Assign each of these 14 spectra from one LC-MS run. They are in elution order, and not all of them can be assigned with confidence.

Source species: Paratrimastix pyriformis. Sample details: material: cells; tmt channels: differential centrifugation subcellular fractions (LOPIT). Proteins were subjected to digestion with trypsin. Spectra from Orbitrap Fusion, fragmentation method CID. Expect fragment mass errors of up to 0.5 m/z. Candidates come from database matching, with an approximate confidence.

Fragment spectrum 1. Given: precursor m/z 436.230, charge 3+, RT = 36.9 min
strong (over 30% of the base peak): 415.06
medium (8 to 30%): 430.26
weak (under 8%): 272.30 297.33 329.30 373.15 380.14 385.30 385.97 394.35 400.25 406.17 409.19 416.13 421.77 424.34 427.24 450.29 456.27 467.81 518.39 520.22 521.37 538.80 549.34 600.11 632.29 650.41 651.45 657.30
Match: [TMT6plex]-YGVTHM[Oxidation]TPR (prob. 0.99)
Explained intensity: 27%
Peaks accounted for: 272.30 = y2, 329.30 = y5++, 373.15 = y3, 394.35 = b5++, 430.26 = precursor-H2O+++, 467.81 = b6++, 520.22 = y4, 549.34 = b3, 650.41 = b4, 651.45 = b4 M+1, 657.30 = y5

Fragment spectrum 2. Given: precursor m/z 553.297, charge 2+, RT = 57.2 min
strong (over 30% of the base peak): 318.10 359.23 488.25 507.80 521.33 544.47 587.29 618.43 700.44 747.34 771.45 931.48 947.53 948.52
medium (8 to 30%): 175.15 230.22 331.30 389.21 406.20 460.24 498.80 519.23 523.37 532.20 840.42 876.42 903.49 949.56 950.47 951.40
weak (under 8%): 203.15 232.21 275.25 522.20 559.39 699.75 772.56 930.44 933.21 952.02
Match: [TMT6plex]-EEVLAC[Carbamidomethyl]R (prob. 0.99)
Explained intensity: 58%
Source protein: Plant auxin-responsive GH3 (PAPYR_1798, A0ABQ8UVT7)
Protein's organism: Paratrimastix pyriformis
Peaks accounted for: 175.15 = y1, 318.10 = y2-NH3, 331.30 = a1, 359.23 = b1, 389.21 = y3-NH3, 406.20 = y3, 460.24 = a2, 488.25 = b2, 519.23 = y4, 544.47 = precursor-H2O++, 559.39 = a3, 587.29 = b3, 618.43 = y5, 700.44 = b4, 747.34 = y6, 771.45 = b5, 772.56 = b5 M+1, 903.49 = a6, 931.48 = b6

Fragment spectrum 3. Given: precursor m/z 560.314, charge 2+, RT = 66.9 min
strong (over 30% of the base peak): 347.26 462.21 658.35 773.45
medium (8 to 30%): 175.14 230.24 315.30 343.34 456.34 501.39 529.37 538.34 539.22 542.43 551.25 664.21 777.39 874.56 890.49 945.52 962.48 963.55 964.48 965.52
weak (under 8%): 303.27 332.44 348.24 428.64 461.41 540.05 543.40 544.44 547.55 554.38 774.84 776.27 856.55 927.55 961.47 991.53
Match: [TMT6plex]-LLSDDTAR (prob. 0.99)
Explained intensity: 69%
Source protein: GH3 auxin-responsive promoter-binding protein (PAPYR_4907, A0ABQ8UL01)
Protein's organism: Paratrimastix pyriformis
Peaks accounted for: 175.14 = y1, 315.30 = a1, 343.34 = b1, 347.26 = y3, 456.34 = b2, 462.21 = y4, 543.40 = b3, 551.25 = precursor-H2O++, 658.35 = b4, 664.21 = y6, 773.45 = b5, 777.39 = y7, 856.55 = b6-H2O, 874.56 = b6, 927.55 = b7-H2O, 945.52 = b7

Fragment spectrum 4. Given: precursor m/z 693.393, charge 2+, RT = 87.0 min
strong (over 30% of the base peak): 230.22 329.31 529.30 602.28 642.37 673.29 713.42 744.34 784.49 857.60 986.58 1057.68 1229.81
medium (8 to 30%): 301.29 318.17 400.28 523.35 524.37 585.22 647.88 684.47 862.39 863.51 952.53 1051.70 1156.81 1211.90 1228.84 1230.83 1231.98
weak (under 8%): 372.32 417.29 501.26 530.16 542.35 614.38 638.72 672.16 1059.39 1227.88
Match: [TMT6plex]-VAELAAPAVC[Carbamidomethyl]R (prob. 0.99)
Explained intensity: 76%
Peaks accounted for: 301.29 = a1, 318.17 = y2-NH3, 329.31 = b1, 372.32 = a2, 400.28 = b2, 417.29 = y3-NH3, 501.26 = a3, 529.30 = b3, 530.16 = b3 M+1, 585.22 = y5-NH3, 602.28 = y5, 614.38 = a4, 642.37 = b4, 673.29 = y6, 684.47 = precursor-H2O++, 713.42 = b5, 744.34 = y7, 784.49 = b6, 857.60 = y8, 863.51 = b7-H2O, 952.53 = b8, 986.58 = y9, 1051.70 = b9, 1057.68 = y10

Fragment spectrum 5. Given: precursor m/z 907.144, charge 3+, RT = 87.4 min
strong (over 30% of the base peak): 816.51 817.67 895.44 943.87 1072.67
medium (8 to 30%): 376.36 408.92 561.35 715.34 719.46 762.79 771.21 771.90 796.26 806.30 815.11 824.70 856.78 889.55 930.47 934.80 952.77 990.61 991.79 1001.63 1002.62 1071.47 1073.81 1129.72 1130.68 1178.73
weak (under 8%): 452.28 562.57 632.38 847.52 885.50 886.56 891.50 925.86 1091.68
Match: [TMT6plex]-ALEATGGTAAGPSDLSTSSPSAGQK[TMT6plex] (prob. 0.99)
Explained intensity: 83%
Source protein: Ankyrin repeat domain-containing protein 27 (PAPYR_7317, A0ABQ8UD99)
Protein's organism: Paratrimastix pyriformis
Peaks accounted for: 376.36 = y1, 408.92 = y6++, 452.28 = y7++, 561.35 = y3, 632.38 = y4, 715.34 = b5 or b14++, 719.46 = y5, 771.90 = b15++, 796.26 = y14++, 815.11 = b16++, 816.51 = y6, 817.67 = y6 M+1, 824.70 = y15++, 885.50 = y7-H2O, 895.44 = y17++, 930.47 = b8, 943.87 = b19-H2O++, 952.77 = b19++, 990.61 = y8, 991.79 = y8 M+1, 1001.63 = b9, 1002.62 = b9 M+1, 1072.67 = b10, 1073.81 = b10 M+1, 1091.68 = y9, 1129.72 = b11, 1130.68 = b11 M+1, 1178.73 = y10

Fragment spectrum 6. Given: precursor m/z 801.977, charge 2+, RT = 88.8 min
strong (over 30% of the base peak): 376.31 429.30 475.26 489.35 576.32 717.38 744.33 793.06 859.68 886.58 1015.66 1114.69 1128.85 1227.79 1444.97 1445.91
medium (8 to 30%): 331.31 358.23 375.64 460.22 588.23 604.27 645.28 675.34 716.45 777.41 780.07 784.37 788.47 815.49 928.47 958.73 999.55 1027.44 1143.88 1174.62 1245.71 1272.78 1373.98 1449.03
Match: [TMT6plex]-TEQGVAALEVK[TMT6plex] (prob. 0.99)
Explained intensity: 59%
Source protein: Uncharacterized protein (PAPYR_1802, A0ABQ8US66)
Protein's organism: Paratrimastix pyriformis
Peaks accounted for: 331.31 = b1, 358.23 = y1-H2O, 376.31 = y1, 460.22 = b2, 475.26 = y2, 588.23 = b3, 604.27 = y3, 645.28 = b4, 716.45 = a5, 717.38 = y4, 744.33 = b5, 788.47 = y5, 793.06 = precursor-H2O++, 815.49 = b6, 859.68 = y6, 886.58 = b7, 958.73 = y7, 999.55 = b8, 1015.66 = y8, 1143.88 = y9, 1227.79 = b10, 1272.78 = y10

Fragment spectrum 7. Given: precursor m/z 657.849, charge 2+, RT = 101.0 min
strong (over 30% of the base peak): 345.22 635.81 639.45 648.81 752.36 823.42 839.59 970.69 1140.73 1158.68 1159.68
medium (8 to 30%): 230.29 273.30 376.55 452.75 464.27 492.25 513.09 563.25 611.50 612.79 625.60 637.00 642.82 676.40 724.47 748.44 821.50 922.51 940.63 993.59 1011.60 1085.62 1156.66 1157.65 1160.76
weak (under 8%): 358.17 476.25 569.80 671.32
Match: [TMT6plex]-DFFLSTAER (prob. 0.99)
Explained intensity: 67%
Source protein: isoleucine--tRNA ligase (PAPYR_809, A0ABQ8UWE3)
Protein's organism: Paratrimastix pyriformis
Peaks accounted for: 273.30 = y5-H2O++, 345.22 = b1, 358.17 = y3-NH3, 464.27 = a2, 476.25 = y4, 492.25 = b2, 563.25 = y5, 611.50 = a3, 639.45 = b3, 648.81 = precursor-H2O++, 676.40 = y6, 724.47 = a4, 752.36 = b4, 821.50 = b5-H2O, 823.42 = y7, 839.59 = b5, 922.51 = b6-H2O, 940.63 = b6, 970.69 = y8, 993.59 = b7-H2O, 1011.60 = b7, 1140.73 = b8

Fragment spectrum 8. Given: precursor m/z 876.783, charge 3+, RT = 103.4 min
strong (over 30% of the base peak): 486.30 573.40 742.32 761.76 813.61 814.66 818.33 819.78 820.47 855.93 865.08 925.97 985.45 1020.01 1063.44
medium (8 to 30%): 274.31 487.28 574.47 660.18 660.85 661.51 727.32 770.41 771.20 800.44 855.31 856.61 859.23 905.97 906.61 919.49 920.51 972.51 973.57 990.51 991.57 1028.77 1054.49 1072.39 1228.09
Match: [TMT6plex]-LSLAGAAPQADEEGVATGTSSPDVR (prob. 0.90)
Explained intensity: 63%
Source protein: Ubiquitin-activating enzyme E1 1 (PAPYR_7230, A0ABQ8UG07)
Protein's organism: Paratrimastix pyriformis
Peaks accounted for: 274.31 = y2, 486.30 = y4, 487.28 = y4 M+1, 573.40 = y5, 574.47 = y5 M+1, 660.18 = y6, 742.32 = b13++ or b6, 761.76 = b14-H2O++ or y7, 770.41 = b14++, 800.44 = y8-H2O, 813.61 = b7, 814.66 = b7 M+1, 818.33 = y8, 819.78 = b15++, 855.93 = b16++, 905.97 = b17++, 919.49 = y9, 920.51 = y9 M+1, 972.51 = y10-H2O, 985.45 = b19++, 990.51 = y10, 991.57 = y10 M+1, 1028.77 = b20++, 1072.39 = b21++, 1228.09 = b24++

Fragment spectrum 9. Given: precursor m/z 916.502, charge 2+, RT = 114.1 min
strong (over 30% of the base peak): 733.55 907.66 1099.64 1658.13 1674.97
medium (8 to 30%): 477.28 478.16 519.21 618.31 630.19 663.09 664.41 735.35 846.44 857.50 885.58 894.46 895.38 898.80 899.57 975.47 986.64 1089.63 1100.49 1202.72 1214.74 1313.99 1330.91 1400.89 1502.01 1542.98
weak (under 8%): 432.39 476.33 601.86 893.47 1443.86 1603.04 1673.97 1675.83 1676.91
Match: [TMT6plex]-TTSVDLENLQLVDR (prob. 0.99)
Explained intensity: 70%
Source protein: WASH complex subunit CCDC53 (PAPYR_6348, A0ABQ8UI49)
Protein's organism: Paratrimastix pyriformis
Peaks accounted for: 432.39 = b2, 519.21 = b3, 618.31 = b4, 630.19 = y5, 733.55 = b5, 846.44 = b6, 857.50 = y7, 907.66 = precursor-H2O++, 975.47 = b7, 986.64 = y8, 1089.63 = b8, 1099.64 = y9, 1100.49 = y9 M+1, 1202.72 = b9, 1214.74 = y10, 1330.91 = b10, 1400.89 = y12, 1443.86 = b11, 1502.01 = y13, 1542.98 = b12, 1658.13 = b13

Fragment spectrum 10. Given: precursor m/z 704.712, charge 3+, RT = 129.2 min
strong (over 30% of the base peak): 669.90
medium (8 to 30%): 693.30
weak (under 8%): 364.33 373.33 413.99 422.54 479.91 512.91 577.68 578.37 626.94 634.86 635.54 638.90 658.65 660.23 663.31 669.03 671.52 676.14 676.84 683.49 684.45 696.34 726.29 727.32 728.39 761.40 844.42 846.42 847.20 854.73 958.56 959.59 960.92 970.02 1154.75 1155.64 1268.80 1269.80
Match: [TMT6plex]-ALPM[Oxidation]SVNPIM[Oxidation]TQFFVR (prob. 0.90)
Explained intensity: 11%
Source protein: Ribosome production factor 1 (PAPYR_6219, A0ABQ8UI52)
Protein's organism: Paratrimastix pyriformis
Peaks accounted for: 634.86 = y10++, 696.34 = y5, 844.42 = b6, 958.56 = b7, 959.59 = b7 M+1, 1154.75 = y9, 1268.80 = y10, 1269.80 = y10 M+1

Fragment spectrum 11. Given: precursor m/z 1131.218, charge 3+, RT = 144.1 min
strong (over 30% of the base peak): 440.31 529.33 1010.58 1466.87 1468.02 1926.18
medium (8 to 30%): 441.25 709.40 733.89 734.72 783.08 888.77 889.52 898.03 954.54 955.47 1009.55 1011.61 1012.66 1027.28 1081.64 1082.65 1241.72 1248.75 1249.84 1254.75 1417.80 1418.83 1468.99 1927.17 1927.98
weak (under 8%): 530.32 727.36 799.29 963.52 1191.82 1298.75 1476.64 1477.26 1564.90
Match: [TMT6plex]-DLAPPSTTLEYFETMPAGC[Carbamidomethyl]APADSTVPAPR (prob. 0.90)
Explained intensity: 78%
Peaks accounted for: 440.31 = y4, 441.25 = y4 M+1, 529.33 = b3, 530.32 = b3 M+1, 709.40 = y7-H2O or b11++, 727.36 = y7, 733.89 = y15++, 783.08 = b12++, 799.29 = y16++, 898.03 = b14++, 954.54 = b15-H2O++, 963.52 = b15++, 1010.58 = y10, 1011.61 = y10 M+1, 1081.64 = y11, 1082.65 = y11 M+1, 1191.82 = b20++, 1241.72 = y12, 1254.75 = b10, 1298.75 = y13, 1417.80 = b11, 1466.87 = y15, 1468.02 = y28++, 1476.64 = b26++, 1564.90 = b12, 1926.18 = b15, 1927.17 = b15 M+1

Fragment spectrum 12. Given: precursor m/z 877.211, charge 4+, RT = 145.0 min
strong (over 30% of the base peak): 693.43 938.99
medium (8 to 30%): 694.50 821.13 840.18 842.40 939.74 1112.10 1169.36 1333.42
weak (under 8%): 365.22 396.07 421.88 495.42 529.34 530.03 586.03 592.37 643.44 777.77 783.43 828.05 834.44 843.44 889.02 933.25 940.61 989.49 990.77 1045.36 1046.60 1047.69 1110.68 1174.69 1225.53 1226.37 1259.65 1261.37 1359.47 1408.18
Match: [TMT6plex]-TPPPAPPVALNPDDVEHLEQLGFPQEIAER (prob. 0.60); or other (prob. 0.40)
Peaks accounted for: 421.88 = y7++, 495.42 = y8++, 693.43 = b5, 694.50 = b5 M+1, 842.40 = y7, 843.44 = y7 M+1, 989.49 = y8, 1046.60 = y9

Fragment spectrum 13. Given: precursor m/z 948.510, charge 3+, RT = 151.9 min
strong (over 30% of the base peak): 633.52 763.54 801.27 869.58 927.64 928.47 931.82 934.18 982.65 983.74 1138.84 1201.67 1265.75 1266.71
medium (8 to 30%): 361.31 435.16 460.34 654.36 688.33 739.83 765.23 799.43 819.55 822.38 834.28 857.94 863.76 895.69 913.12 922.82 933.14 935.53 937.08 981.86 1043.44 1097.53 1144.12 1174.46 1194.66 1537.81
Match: [TMT6plex]-QLEVVAIPNIGTNPAYDPDFAITR (prob. 0.90)
Explained intensity: 39%
Source protein: Tyrosine specific protein phosphatases domain-containing protein (PAPYR_9487, A0ABQ8U9W5)
Protein's organism: Paratrimastix pyriformis
Peaks accounted for: 460.34 = y4, 633.52 = y11++, 819.55 = y7, 869.58 = b6, 931.82 = y17++, 934.18 = y8, 982.65 = b7, 983.74 = b7 M+1, 1097.53 = y9, 1265.75 = y11, 1266.71 = y11 M+1, 1537.81 = y14

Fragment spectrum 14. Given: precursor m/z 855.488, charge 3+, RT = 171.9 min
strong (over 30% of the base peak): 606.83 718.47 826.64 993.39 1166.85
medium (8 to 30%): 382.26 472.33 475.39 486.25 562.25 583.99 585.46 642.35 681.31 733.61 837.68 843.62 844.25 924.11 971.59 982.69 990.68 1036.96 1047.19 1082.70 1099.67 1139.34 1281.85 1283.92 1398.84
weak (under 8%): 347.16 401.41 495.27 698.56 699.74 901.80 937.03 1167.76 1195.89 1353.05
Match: [TMT6plex]-AC[Carbamidomethyl]TGVPGVQLADPSGVGALIAILR (prob. 0.99)
Explained intensity: 75%
Source protein: Armadillo-type protein (PAPYR_1914, A0ABQ8URK1)
Protein's organism: Paratrimastix pyriformis
Peaks accounted for: 401.41 = y3, 472.33 = y4, 562.25 = b3, 583.99 = y12++, 585.46 = y5, 606.83 = b10++, 698.56 = y6, 718.47 = b5, 733.61 = y15++, 826.64 = y8, 924.11 = y19++, 971.59 = b8, 982.69 = y10, 990.68 = b19++, 993.39 = y21-H2O++, 1047.19 = b20++, 1082.70 = b21++ or b9-NH3, 1099.67 = b9, 1139.34 = b22++, 1166.85 = y12, 1167.76 = y12 M+1, 1195.89 = b23++, 1281.85 = y13, 1283.92 = b11, 1353.05 = y14, 1398.84 = b12